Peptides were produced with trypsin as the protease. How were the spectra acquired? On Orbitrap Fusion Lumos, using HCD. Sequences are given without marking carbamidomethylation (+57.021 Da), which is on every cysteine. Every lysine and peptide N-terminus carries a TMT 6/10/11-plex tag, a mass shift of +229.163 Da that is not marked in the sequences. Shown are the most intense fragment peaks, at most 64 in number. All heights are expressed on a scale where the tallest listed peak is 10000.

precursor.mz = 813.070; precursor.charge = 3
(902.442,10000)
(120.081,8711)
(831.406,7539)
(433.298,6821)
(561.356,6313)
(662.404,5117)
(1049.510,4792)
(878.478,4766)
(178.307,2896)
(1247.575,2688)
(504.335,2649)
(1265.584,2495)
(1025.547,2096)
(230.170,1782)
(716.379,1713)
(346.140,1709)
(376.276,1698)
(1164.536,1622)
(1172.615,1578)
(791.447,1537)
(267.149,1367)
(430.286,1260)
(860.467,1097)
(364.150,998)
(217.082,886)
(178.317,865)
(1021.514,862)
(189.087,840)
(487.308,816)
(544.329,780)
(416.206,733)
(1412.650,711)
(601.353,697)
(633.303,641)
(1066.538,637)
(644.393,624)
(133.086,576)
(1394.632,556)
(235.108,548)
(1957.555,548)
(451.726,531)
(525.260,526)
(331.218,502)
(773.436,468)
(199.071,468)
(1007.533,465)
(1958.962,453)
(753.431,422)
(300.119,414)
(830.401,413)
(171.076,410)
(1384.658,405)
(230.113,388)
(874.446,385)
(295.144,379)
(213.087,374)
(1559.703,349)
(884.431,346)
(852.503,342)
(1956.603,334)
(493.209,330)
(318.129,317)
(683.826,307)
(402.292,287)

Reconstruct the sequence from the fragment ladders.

With m/z 813.070 and charge 3+, the precursor has a neutral mass of 2436.188 Da.

Start at 19.018 (water plus a proton) and follow the y series from the C-terminus:
y1 376.276: +357.258 = K(+229.16)
y2 433.298: +57.022 = G
y3 504.335: +71.037 = A
y4 561.356: +57.021 = G
y5 662.404: +101.048 = T
y6 791.447: +129.043 = E
y7 878.478: +87.031 = S
y8 1025.547: +147.069 = F
y9 1172.615: +147.068 = F
Going from the last y ion to the whole peptide (MH+): 1264.58 = an unresolved gap

b series, read from the N-terminus, beginning at a proton (1.007):
b1 331.218: +330.211 = T with the terminal +229.16
b2 430.286: +99.068 = V
b3 487.308: +57.022 = G
b4 544.329: +57.021 = G
b5 601.353: +57.024 = G
b6 716.379: +115.026 = D
b7 831.406: +115.027 = D
b8 902.442: +71.036 = A
b9 1049.510: +147.068 = F
b10 1164.536: +115.026 = a gap consistent with D
b11 1265.584: +101.048 = T
b12 1412.650: +147.066 = F

Reading, N- to C-terminus: TVGGGDDAF{115.026}TFFSETGAGK (unresolved stretches are given as masses).

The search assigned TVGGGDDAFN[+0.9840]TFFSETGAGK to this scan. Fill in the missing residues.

115.026 = N[+0.9840] (calculated 115.027)
The peptide's calculated mass is 2436.185 Da.

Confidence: 0.99
Peak labels: [(120.081, "imm. F"), (189.087, "int N[+0.9840]T-28"), (199.071, "int N[+0.9840]T-18"), (217.082, "int N[+0.9840]T"), (230.113, "int TGA"), (230.170, "tag ion"), (235.108, "int FS"), (267.149, "int FF-28"), (295.144, "int FF"), (300.119, "int SET-18"), (318.129, "int SET"), (331.218, "b(1)"), (346.140, "int FN[+0.9840]T-18"), (364.150, "int FN[+0.9840]T"), (376.276, "y(1)"), (402.292, "a(2)"), (430.286, "b(2)"), (433.298, "y(2)"), (487.308, "b(3)"), (504.335, "y(3)"), (544.329, "b(4)"), (561.356, "y(4)"), (601.353, "b(5)"), (644.393, "y(5)-18"), (662.404, "y(5)"), (716.379, "b(6)"), (773.436, "y(6)-18"), (791.447, "y(6)"), (831.406, "b(7)"), (860.467, "y(7)-18"), (874.446, "a(8)"), (878.478, "y(7)"), (884.431, "b(8)-18"), (902.442, "b(8)"), (1007.533, "y(8)-18"), (1021.514, "a(9)"), (1025.547, "y(8)"), (1049.510, "b(9)"), (1164.536, "b(10)"), (1172.615, "y(9)"), (1247.575, "b(11)-18"), (1265.584, "b(11)"), (1384.658, "a(12)"), (1394.632, "b(12)-18"), (1412.650, "b(12)")]